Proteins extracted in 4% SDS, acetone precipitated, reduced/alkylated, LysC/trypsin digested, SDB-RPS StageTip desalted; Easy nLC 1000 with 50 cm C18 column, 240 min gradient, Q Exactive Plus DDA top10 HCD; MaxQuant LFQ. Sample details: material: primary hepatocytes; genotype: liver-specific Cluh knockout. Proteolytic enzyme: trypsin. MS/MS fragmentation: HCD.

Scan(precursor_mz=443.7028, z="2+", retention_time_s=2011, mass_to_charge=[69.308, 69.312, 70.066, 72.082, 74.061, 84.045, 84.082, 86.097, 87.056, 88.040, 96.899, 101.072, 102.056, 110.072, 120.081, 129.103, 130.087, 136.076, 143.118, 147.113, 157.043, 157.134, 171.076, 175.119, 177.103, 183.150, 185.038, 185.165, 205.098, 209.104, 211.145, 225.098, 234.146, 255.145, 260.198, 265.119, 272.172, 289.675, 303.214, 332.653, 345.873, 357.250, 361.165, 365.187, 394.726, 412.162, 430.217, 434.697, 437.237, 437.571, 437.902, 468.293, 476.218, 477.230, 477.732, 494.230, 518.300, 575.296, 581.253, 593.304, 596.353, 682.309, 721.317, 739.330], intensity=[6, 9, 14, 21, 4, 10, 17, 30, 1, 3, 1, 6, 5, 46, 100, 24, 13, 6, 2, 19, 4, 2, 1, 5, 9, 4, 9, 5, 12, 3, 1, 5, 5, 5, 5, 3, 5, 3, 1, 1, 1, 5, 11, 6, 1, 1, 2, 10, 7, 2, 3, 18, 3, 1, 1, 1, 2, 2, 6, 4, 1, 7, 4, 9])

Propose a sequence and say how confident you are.
FGTSEMSK (99%)

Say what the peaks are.
imm(T) at 74.061, imm(E-H2O) at 84.045, imm(K-NH3) at 84.082, imm(E) at 102.056, imm(F) at 120.081, y1-H2O at 129.103, y1-NH3 at 130.087, y1 at 147.113, a2 at 177.103, b2 at 205.098, y2 at 234.146, y6-H2O++ at 332.653, y7-H2O++ at 361.165, y3 at 365.187, p-H2O++ at 434.697, y4-H2O at 476.218, y4 at 494.230, y6 at 682.309, y7-H2O at 721.317, y7 at 739.330

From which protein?
E3 SUMO-protein ligase RanBP2 (Ranbp2, Q9ERU9), residues 1538 to 1545.

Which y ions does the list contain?
y1, y2, y3, y4, y6 and y7.

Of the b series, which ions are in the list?
b2.

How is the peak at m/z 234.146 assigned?
m/z 234.146, ion y2, the last 2 residues (SK), charge 1+.